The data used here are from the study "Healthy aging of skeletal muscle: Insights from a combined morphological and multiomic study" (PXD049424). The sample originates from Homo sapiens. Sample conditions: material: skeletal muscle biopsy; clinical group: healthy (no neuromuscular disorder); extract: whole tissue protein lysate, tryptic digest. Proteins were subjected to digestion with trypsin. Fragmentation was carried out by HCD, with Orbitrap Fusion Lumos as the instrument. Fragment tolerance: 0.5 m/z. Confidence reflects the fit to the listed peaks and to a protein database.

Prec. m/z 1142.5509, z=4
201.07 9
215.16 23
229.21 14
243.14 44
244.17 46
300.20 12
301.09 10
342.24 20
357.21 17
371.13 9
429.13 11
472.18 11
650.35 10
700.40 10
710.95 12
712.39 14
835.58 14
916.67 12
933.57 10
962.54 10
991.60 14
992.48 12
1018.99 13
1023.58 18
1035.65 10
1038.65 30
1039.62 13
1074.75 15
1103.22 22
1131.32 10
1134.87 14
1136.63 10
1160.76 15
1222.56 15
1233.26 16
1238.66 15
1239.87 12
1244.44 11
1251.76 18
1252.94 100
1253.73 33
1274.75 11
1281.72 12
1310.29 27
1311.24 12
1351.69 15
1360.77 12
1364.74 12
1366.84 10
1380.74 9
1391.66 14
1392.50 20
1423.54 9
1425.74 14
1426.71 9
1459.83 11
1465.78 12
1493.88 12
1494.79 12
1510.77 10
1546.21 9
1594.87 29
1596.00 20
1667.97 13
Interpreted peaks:
244.17,y2
357.21,y3
472.18,y4
700.40,y6
1222.56,y10
1594.87,y13
933.57,y16++
1038.65,y18++
1103.22,y19++
1160.76,y20++
1252.94,y22++
835.58,y22+++
1310.29,y23++
1391.66,y24++
243.14,b2
342.24,b3
991.60,b9
1251.76,b11
1364.74,b12
1493.88,b13
215.16,a2
1465.78,a13
1494.79,b13 isotope
1596.00,y13 isotope
Leading candidate: IEVEQALAHPYLEQYYDPSDEPIAEAPFKFDMELDDLPK with an M+1 precursor
Estimated confidence: 90%
Mods: none; Chemical formula: C209H305N45O68S; Calculated mass: 4565.1512 Da; Intensity explained: 52%; Protein's organism: Homo sapiens; Neutral mass: 4566.174 Da (M+1 peak); Residues whose order the peaks leave open: I1-E2, E4-H9, P10-Y11, Q14-Y15, P18-S19, P22-I23, A24-A26, P27-K29, F30-E33, L34-D35, P38-K39